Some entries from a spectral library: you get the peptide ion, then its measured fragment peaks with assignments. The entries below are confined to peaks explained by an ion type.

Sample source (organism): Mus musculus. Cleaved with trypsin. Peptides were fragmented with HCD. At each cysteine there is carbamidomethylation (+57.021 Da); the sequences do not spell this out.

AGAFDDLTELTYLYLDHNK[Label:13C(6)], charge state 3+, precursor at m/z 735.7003
• {"mz": 120.081, "int": 100.00} <immonium F>
• {"mz": 129.066, "int": 48.54} <b2>
• {"mz": 136.076, "int": 41.24} <immonium Y>
• {"mz": 200.103, "int": 40.21} <b3>
• {"mz": 795.408, "int": 35.52} <y6>
• {"mz": 404.234, "int": 34.45} <y3>
• {"mz": 191.118, "int": 26.34} <int. AF-CO>
• {"mz": 1172.602, "int": 24.30} <y9>
• {"mz": 908.493, "int": 23.62} <y7>
• {"mz": 519.261, "int": 22.60} <y4>
• {"mz": 378.129, "int": 20.36} <int. FDD>
• {"mz": 632.345, "int": 20.15} <y5>
• {"mz": 1071.555, "int": 18.92} <y8>
• {"mz": 267.175, "int": 15.19} <y2>
• {"mz": 101.071, "int": 14.01} <a2>
• {"mz": 231.097, "int": 13.55} <int. TE>
• {"mz": 1285.688, "int": 11.13} <y10>
• {"mz": 263.102, "int": 10.33} <int. FD>
• {"mz": 344.145, "int": 9.18} <int. DDL>
• {"mz": 344.181, "int": 8.40} <int. LTE>
• {"mz": 219.113, "int": 7.29} <int. AF>
• {"mz": 501.250, "int": 6.96} <y4-H2O>
• {"mz": 201.123, "int": 6.89} <int. DL-CO>
• {"mz": 249.159, "int": 6.59} <int. YL-CO>
• {"mz": 445.194, "int": 6.59} <int. DDLT>
• {"mz": 215.139, "int": 6.19} <int. LT>
• {"mz": 777.399, "int": 6.17} <y6-H2O>
• {"mz": 252.109, "int": 6.13} <int. HN>
• {"mz": 758.393, "int": 6.01} <y12 2+>
• {"mz": 326.170, "int": 5.84} <int. LTE-H2O>
• {"mz": 229.118, "int": 5.65} <int. DL>
• {"mz": 197.128, "int": 5.65} <int. LT-H2O>
• {"mz": 1515.772, "int": 5.35} <y12>
• {"mz": 203.102, "int": 5.24} <int. TE-CO>
• {"mz": 235.108, "int": 5.03} <int. FD-CO>
• {"mz": 253.093, "int": 5.02} <int. DH>
• {"mz": 1414.726, "int": 4.90} <y11>
• {"mz": 231.061, "int": 4.54} <int. DD>
• {"mz": 276.134, "int": 4.54} <int. GAF>
• {"mz": 110.072, "int": 4.01} <immonium H>
• {"mz": 614.334, "int": 4.01} <y5-H2O>
• {"mz": 334.139, "int": 3.84} <int. AFD>
• {"mz": 778.391, "int": 3.77} <y6-H2O isotope>
• {"mz": 277.155, "int": 3.74} <int. YL>
• {"mz": 459.208, "int": 3.73} <int. DLTE>
• {"mz": 387.206, "int": 3.62} <y3-NH3>
• {"mz": 213.087, "int": 3.60} <int. TE-H2O>
• {"mz": 391.161, "int": 3.51} <int. GAFD>
• {"mz": 1154.590, "int": 3.45} <y9-H2O>
Probability correct: 0.99

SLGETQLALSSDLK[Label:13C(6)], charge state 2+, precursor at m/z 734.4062
• {"mz": 173.128, "int": 100.00} <a2>
• {"mz": 739.429, "int": 40.41} <y7>
• {"mz": 201.123, "int": 33.54} <b2>
• {"mz": 852.513, "int": 31.47} <y8>
• {"mz": 555.308, "int": 29.71} <y5>
• {"mz": 668.393, "int": 21.24} <y6>
• {"mz": 266.217, "int": 20.83} <y2>
• {"mz": 1081.618, "int": 19.93} <y10>
• {"mz": 258.145, "int": 19.92} <b3>
• {"mz": 1267.682, "int": 19.82} <y12>
• {"mz": 187.071, "int": 16.82} <int. GE>
• {"mz": 230.113, "int": 13.05} <int. TQ>
• {"mz": 153.133, "int": 11.33} <y1>
• {"mz": 468.277, "int": 10.25} <y4>
• {"mz": 980.573, "int": 9.72} <y9>
• {"mz": 288.119, "int": 9.34} <int. GET>
• {"mz": 135.122, "int": 8.65} <y1-H2O>
• {"mz": 963.545, "int": 8.16} <y9-NH3>
• {"mz": 270.108, "int": 7.32} <int. GET-H2O>
• {"mz": 387.187, "int": 6.54} <b4>
• {"mz": 381.244, "int": 5.95} <y3>
• {"mz": 359.191, "int": 5.34} <a4>
• {"mz": 136.106, "int": 5.29} <y1-NH3>
• {"mz": 403.182, "int": 5.10} <int. LSSD>
• {"mz": 213.087, "int": 4.46} <int. ET-H2O>
• {"mz": 212.103, "int": 4.33} <int. TQ-H2O>
• {"mz": 290.098, "int": 4.06} <int. SSD>
• {"mz": 343.197, "int": 4.06} <int. TQL>
• {"mz": 102.055, "int": 3.96} <immonium E>
• {"mz": 240.134, "int": 3.90} <b3-H2O>
• {"mz": 159.076, "int": 3.84} <int. GE-CO>
• {"mz": 300.155, "int": 3.56} <int. LGE>
• {"mz": 101.071, "int": 3.54} <immonium Q>
• {"mz": 369.177, "int": 3.43} <b4-H2O>
• {"mz": 231.097, "int": 3.41} <int. ET>
• {"mz": 598.284, "int": 3.36} <b6-H2O>
• {"mz": 313.186, "int": 3.11} <int. QLA>
Probability correct: 0.99

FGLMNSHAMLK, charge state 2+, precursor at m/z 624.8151
• {"mz": 120.081, "int": 100.00} <immonium F>
• {"mz": 205.097, "int": 50.44} <b2>
• {"mz": 147.113, "int": 47.00} <y1>
• {"mz": 800.409, "int": 43.31} <y7>
• {"mz": 931.451, "int": 40.72} <y8>
• {"mz": 318.181, "int": 40.43} <b3>
• {"mz": 129.102, "int": 36.18} <y1-H2O>
• {"mz": 143.118, "int": 34.50} <int. GL-CO>
• {"mz": 130.086, "int": 30.83} <y1-NH3>
• {"mz": 110.072, "int": 26.03} <immonium H>
• {"mz": 462.275, "int": 23.11} <y4>
• {"mz": 260.197, "int": 21.36} <y2>
• {"mz": 686.365, "int": 19.67} <y6>
• {"mz": 104.053, "int": 16.48} <immonium M>
• {"mz": 599.335, "int": 15.64} <y5>
• {"mz": 177.102, "int": 14.38} <a2>
• {"mz": 1101.555, "int": 14.37} <y10>
• {"mz": 391.237, "int": 13.59} <y3>
• {"mz": 466.229, "int": 13.11} <y8 2+>
• {"mz": 410.178, "int": 11.67} <int. NSHA>
• {"mz": 171.113, "int": 10.57} <int. GL>
• {"mz": 783.382, "int": 9.07} <y7-NH3>
• {"mz": 858.393, "int": 8.52} <b8>
• {"mz": 522.771, "int": 7.94} <y9 2+>
• {"mz": 551.281, "int": 7.32} <y10 2+>
• {"mz": 989.433, "int": 7.20} <b9>
Probability correct: 0.99